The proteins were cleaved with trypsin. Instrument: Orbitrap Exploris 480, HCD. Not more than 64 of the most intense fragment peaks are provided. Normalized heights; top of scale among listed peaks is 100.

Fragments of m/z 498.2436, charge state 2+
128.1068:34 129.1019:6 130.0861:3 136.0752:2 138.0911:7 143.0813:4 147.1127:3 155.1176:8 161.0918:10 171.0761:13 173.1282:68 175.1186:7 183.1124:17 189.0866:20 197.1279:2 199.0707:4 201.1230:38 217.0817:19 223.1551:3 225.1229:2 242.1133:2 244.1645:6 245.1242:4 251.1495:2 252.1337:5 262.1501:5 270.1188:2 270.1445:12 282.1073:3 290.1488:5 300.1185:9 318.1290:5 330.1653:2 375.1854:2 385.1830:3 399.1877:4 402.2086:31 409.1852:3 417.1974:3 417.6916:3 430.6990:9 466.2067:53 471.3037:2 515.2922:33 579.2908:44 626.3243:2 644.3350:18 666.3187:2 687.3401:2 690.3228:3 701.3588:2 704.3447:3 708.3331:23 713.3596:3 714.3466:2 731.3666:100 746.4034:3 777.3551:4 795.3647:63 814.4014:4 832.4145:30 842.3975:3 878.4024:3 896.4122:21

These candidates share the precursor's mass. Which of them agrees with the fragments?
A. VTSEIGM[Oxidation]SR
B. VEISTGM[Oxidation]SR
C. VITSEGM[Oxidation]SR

Which one? A, VTSEIGM[Oxidation]SR. b and y ions with a match: 11 for A, 5 for B and 5 for C.

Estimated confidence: 99%
Labelled peaks: y1+ at 175.1186, y2+ at 262.1501, y3+ at 409.1852, y4+ at 466.2067, y5+ at 579.2908, y5++ at 290.1488, y6+ at 708.3331, y7+ at 795.3647, y8+ at 896.4122, b2+ at 201.1230, b4+ at 417.1974, y2-NH3+ at 245.1242, y4-CH4SO+ at 402.2086, y5-CH4SO+ at 515.2922, y6-CH4SO+ at 644.3350, y6-H2O+ at 690.3228, y7-CH4SO+ at 731.3666, y7-H2O+ at 777.3551, y8-CH4SO+ at 832.4145, y8-H2O+ at 878.4024, b2-H2O+ at 183.1124, b3-H2O+ at 270.1445, b4-H2O+ at 399.1877, a2+ at 173.1282, int TS-CO at 161.0918, int TS-H2O at 171.0761, int TS at 189.0866, int SE-H2O at 199.0707, int SE at 217.0817, int TSE-H2O at 300.1185, int TSE at 318.1290, int SEI at 330.1653